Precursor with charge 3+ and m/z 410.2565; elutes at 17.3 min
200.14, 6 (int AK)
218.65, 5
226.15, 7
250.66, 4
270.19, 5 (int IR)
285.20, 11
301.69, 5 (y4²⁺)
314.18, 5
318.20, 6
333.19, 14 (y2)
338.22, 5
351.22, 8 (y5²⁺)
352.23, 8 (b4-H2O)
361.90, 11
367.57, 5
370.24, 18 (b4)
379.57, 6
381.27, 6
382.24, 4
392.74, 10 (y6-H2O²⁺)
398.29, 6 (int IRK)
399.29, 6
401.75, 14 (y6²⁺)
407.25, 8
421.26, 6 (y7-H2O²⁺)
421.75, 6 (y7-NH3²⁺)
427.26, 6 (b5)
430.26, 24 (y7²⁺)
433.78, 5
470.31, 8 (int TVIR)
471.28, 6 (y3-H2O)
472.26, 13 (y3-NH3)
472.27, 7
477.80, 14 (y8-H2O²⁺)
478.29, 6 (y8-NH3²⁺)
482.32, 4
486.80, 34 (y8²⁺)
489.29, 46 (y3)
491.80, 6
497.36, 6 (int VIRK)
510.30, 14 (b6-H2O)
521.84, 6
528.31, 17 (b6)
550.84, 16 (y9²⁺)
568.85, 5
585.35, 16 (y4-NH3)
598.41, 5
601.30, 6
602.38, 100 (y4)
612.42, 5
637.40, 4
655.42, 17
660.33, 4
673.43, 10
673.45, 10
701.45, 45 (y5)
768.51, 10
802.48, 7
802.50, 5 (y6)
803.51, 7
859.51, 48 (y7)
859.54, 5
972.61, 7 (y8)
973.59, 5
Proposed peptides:
  GAKLGTVIRKW (very high)
Monoisotopic mass: 1227.7452 Da
Error: +2.0 ppm
Observed mass: 1227.748 Da
Order not shown by the fragments: G1-A2, K10-W11

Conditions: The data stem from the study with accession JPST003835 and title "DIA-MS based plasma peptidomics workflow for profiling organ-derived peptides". Sample: Mus musculus. Sample conditions: material: pancreas; extract: endogenous peptide extract. The experiment did not involve protease digestion of the sample. Instrument | timsTOF HT.